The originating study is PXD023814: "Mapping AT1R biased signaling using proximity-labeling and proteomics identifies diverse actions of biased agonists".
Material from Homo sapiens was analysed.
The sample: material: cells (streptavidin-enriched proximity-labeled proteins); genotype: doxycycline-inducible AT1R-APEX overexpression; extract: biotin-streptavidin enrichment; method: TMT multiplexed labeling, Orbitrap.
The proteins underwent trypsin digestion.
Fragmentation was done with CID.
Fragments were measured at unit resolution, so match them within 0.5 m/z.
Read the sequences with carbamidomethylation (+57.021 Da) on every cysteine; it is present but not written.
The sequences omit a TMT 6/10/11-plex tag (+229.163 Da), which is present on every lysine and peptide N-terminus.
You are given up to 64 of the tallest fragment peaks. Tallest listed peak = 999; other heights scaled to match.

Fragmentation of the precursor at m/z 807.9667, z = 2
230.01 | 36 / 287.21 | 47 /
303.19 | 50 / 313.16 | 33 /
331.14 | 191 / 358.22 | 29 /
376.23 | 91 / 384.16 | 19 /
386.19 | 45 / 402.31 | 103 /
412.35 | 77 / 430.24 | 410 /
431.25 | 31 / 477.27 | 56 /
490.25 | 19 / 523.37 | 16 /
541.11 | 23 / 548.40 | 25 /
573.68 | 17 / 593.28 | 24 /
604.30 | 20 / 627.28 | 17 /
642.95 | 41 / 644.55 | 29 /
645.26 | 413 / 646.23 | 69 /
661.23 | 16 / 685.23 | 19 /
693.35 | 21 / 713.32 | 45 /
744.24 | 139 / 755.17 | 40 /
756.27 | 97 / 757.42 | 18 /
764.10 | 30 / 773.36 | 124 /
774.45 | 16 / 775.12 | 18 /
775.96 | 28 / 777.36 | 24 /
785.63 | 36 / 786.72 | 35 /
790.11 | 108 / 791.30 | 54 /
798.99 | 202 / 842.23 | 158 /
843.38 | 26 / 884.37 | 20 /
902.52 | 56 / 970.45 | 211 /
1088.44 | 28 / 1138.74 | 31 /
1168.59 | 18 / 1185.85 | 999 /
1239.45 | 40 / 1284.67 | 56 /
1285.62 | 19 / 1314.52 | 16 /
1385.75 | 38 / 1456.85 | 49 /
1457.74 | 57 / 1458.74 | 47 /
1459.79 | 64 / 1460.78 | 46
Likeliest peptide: TVPWEQPATK
Est. probability: 0.99
Error: +0.3 ppm | Explained intensity: 54% | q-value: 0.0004 | Species: Homo sapiens | Measured neutral mass: 1613.919 Da
Ion assignments:
230.01 | 36 [?] / 287.21 | 47 [?] /
303.19 | 50 [a1] / 313.16 | 33 [?] /
331.14 | 191 [b1] / 358.22 | 29 [y1-H2O] /
376.23 | 91 [y1] / 384.16 | 19 [?] /
386.19 | 45 [?] / 402.31 | 103 [a2] /
412.35 | 77 [b2-H2O] / 430.24 | 410 [b2] /
431.25 | 31 [b2+i] / 477.27 | 56 [y2] /
490.25 | 19 [?] / 523.37 | 16 [?] /
541.11 | 23 [?] / 548.40 | 25 [y3] /
573.68 | 17 [?] / 593.28 | 24 [y8^2] /
604.30 | 20 [?] / 627.28 | 17 [?] /
642.95 | 41 [y9^2] / 644.55 | 29 [?] /
645.26 | 413 [y4] / 646.23 | 69 [y4+i] /
661.23 | 16 [?] / 685.23 | 19 [?] /
693.35 | 21 [?] / 713.32 | 45 [b4] /
744.24 | 139 [?] / 755.17 | 40 [?] /
756.27 | 97 [y5-NH3] / 757.42 | 18 [y5-NH3+i] /
764.10 | 30 [?] / 773.36 | 124 [y5] /
774.45 | 16 [y5+i] / 775.12 | 18 [?] /
775.96 | 28 [?] / 777.36 | 24 [?] /
785.63 | 36 [?] / 786.72 | 35 [?] /
790.11 | 108 [?] / 791.30 | 54 [?] /
798.99 | 202 [p-H2O^2] / 842.23 | 158 [b5] /
843.38 | 26 [b5+i] / 884.37 | 20 [?] /
902.52 | 56 [y6] / 970.45 | 211 [b6] /
1088.44 | 28 [y7] / 1138.74 | 31 [?] /
1168.59 | 18 [y8-NH3] / 1185.85 | 999 [?] /
1239.45 | 40 [?] / 1284.67 | 56 [y9] /
1285.62 | 19 [y9+i] / 1314.52 | 16 [?] /
1385.75 | 38 [?] / 1456.85 | 49 [?] /
1457.74 | 57 [?] / 1458.74 | 47 [?] /
1459.79 | 64 [?] / 1460.78 | 46 [?]